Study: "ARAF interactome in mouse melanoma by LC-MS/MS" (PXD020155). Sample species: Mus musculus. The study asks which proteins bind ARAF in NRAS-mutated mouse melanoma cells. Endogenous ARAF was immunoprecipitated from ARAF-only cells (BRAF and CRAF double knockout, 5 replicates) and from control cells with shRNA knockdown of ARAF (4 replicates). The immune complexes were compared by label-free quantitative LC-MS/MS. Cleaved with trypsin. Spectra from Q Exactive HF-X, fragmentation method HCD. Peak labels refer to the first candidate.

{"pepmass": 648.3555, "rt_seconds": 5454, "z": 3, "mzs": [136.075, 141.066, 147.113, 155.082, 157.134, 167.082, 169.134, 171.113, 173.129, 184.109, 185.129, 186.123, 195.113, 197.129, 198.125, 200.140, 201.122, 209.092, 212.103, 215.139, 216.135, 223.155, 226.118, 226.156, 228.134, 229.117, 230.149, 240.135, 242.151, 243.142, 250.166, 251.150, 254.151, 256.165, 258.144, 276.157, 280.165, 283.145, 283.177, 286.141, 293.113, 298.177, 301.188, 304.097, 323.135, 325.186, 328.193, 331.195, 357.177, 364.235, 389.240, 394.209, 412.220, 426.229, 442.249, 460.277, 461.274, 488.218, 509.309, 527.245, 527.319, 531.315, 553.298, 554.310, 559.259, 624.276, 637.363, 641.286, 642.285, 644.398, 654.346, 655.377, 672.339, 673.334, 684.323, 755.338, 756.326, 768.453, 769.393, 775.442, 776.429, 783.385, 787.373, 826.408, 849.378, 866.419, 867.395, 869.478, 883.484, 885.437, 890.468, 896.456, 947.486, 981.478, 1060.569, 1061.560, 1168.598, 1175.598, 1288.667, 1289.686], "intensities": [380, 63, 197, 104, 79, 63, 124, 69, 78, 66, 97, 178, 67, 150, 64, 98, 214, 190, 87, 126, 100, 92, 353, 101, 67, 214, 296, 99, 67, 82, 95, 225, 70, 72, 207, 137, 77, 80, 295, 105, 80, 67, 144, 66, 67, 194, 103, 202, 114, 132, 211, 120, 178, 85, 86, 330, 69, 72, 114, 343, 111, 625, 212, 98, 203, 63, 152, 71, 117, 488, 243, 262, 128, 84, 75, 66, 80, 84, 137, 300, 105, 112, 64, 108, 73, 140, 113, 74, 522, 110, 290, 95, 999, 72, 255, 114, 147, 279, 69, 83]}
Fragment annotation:
y1 +K: 147.113
y2 +E: 276.157
y3 +L: 389.240
y4 +A: 460.277
y5 +A: 531.315
y6 +L: 644.398
y7 +M: 775.442
y8 +D: 890.468
y9 +G: 947.486
y10 +L: 1060.569
y11 +D: 1175.598
y12 +L: 1288.667
b2 +TK: 230.149
b3 +T: 331.195
b5 +PV: 527.319
b6 +Q: 655.377
b6++: 328.193
b7 +L: 768.453
b8 +D: 883.484
b8++: 442.249
y2-H2O: 258.144
b5-H2O: 509.309
b6-H2O: 637.363
b15-NH3++: 769.393
internal-LA-CO: 157.134
internal-PV-CO: 169.134
internal-LG: 171.113
internal-LA: 185.129
internal-PV: 197.129
internal-VQ-CO: 200.140
internal-LD-CO: 201.122
internal-VQ: 228.134
internal-LD: 229.117
internal-QL: 242.151
internal-LAA: 256.165
internal-TPV-H2O: 280.165
internal-DLG: 286.141
internal-TPV: 298.177
internal-GDM: 304.097
internal-PVQ: 325.186
internal-QLD: 357.177
internal-PVQLD: 553.298
Best hit: TKTPVQLDLGDMLAALEK, 99%
Calculated monoisotopic mass: 1942.0445 Da; Error: +0.1 ppm; Intensity explained: 55%; Backbone bonds with an ion: 15 of 17; Protein match: Selenocysteine insertion sequence-binding protein 2-like (Secisbp2l, Q6A098); Residues: 480-497; Taxon: Mus musculus; Residues the ladder does not order: T1-K2, P4-V5